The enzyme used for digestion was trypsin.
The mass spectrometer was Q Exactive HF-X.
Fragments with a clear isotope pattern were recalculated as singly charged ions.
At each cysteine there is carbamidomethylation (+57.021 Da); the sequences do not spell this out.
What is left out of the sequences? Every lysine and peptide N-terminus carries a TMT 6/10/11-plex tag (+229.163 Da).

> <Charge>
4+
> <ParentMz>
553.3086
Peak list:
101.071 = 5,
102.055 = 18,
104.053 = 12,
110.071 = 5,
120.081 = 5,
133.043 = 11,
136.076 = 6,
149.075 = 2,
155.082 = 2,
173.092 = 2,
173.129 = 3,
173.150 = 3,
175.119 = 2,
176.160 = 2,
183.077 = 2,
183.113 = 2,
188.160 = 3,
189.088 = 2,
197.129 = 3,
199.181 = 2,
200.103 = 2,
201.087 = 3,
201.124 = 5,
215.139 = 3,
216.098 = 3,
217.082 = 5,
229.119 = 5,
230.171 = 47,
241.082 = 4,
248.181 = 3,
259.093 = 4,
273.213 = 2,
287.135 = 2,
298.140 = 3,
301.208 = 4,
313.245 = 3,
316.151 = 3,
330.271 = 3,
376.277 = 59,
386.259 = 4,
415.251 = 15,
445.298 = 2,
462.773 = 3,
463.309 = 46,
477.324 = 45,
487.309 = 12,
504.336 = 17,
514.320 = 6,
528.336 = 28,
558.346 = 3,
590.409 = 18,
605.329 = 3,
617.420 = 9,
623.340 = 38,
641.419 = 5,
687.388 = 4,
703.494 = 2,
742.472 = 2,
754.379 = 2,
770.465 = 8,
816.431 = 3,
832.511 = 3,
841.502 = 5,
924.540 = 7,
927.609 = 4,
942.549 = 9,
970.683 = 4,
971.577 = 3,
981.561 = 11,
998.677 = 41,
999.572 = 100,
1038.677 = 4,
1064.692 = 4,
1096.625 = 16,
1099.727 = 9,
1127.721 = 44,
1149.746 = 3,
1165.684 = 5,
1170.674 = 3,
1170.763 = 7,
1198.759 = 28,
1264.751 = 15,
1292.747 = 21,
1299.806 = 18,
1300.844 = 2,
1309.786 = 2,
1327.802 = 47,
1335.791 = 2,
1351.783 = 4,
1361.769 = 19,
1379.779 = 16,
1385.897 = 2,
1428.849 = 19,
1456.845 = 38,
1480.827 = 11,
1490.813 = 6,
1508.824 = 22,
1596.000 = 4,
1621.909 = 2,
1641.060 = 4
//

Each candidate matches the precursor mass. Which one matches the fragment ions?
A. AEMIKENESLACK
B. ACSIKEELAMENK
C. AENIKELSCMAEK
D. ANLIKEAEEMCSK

D = ANLIKEAEEMCSK.

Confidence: 0.99
Interpreted peaks:
- 376.277: y1
- 230.171: tag ion
- 1327.802: b8
- 463.309: y2
- 1127.721: b6
- 998.677: b5
- 1456.845: b9
- 623.340: y3
- 1198.759: b7
- 528.336: b3
- 1428.849: a9
- 1299.806: a8
- 102.055: Imm-E
- 415.251: b2
- 104.053: Imm-M
- 133.043: Imm-C(cam)
- 1099.727: a6
- 1170.763: a7
- 641.419: b4
- 301.208: b1
- 687.388: KEAE internal
- 970.683: a5
- 558.346: KEA internal
- 605.329: y3-18
- 1309.786: b8-18
- 754.379: y4
- 273.213: a1
- 445.298: y2-18